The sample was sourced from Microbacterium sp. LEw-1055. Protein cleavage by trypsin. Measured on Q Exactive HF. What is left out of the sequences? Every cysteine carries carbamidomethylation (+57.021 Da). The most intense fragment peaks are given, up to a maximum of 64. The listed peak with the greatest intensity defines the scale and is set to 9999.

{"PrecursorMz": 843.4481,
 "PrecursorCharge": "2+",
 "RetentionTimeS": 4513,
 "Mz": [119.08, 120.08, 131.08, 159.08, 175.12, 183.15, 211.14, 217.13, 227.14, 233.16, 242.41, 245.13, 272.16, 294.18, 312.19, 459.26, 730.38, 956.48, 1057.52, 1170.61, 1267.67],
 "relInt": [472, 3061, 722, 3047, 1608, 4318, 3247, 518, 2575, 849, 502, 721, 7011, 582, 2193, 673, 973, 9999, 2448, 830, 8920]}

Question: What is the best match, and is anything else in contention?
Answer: SAIFPLTPEQEQVAR (99%)

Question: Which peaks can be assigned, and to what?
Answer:
| m/z | ion |
|---|---|
| 120.08 | immonium F |
| 131.08 | a2+ |
| 159.08 | b2+ |
| 175.12 | y1+ |
| 183.15 | int(PL-CO) |
| 211.14 | int(PL) |
| 217.13 | int(FP-CO) |
| 245.13 | int(FP) |
| 272.16 | b3+ |
| 294.18 | int(PLT-H2O) |
| 312.19 | int(PLT) |
| 459.26 | int(FPLT) |
| 730.38 | y6+ |
| 956.48 | y8+ |
| 1057.52 | y9+ |
| 1170.61 | y10+ |
| 1267.67 | y11+ |

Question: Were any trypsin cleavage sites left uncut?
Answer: No site was missed.

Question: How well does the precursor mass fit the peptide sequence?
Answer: Theoretical m/z = 843.4465, thus error = +1.9 ppm.